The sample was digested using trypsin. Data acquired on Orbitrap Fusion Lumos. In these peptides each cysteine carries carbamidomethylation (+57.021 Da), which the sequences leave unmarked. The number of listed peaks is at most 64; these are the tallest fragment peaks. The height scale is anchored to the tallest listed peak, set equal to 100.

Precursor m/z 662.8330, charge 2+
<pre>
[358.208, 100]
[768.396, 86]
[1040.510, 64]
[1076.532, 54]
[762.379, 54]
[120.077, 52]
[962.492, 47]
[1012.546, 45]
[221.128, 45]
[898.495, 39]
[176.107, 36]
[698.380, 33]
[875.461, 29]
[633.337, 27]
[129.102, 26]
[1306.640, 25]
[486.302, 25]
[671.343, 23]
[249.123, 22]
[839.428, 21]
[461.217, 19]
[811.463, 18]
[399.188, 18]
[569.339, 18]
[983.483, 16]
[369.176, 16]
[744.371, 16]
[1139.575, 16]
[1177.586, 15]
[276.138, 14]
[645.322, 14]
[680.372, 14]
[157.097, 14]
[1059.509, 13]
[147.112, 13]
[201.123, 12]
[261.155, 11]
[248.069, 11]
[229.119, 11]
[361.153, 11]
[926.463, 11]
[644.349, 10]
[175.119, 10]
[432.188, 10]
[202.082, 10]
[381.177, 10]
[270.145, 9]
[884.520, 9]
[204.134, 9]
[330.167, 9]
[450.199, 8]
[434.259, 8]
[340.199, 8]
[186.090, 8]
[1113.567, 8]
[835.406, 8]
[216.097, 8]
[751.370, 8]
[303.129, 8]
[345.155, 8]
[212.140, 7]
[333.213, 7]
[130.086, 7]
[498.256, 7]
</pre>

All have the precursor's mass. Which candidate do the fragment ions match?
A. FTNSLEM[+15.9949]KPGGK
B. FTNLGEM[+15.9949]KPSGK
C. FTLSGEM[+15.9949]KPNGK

A, sequence FTNSLEM[+15.9949]KPGGK.

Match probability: 0.99
Peak annotations: y1-H2O at 129.102, y1-NH3 at 130.086, y1 at 147.112, y2 at 204.134, a2 at 221.128, b2 at 249.123, y3 at 261.155, internal-TNS at 303.129, internal-SLE at 330.167, y4-H2O at 340.199, b3-H2O at 345.155, y4 at 358.208, b4-H2O at 432.188, b4 at 450.199, y5 at 486.302, y6-CH4SO at 569.339, y6 at 633.337, y7-CH4SO at 698.380, y7-H2O at 744.371, y7 at 762.379, y8-CH4SO at 811.463, y8 at 875.461, y9-CH4SO at 898.495, y9 at 962.492, y10-CH4SO at 1012.546, y10-NH3 at 1059.509, y10 at 1076.532, y11 at 1177.586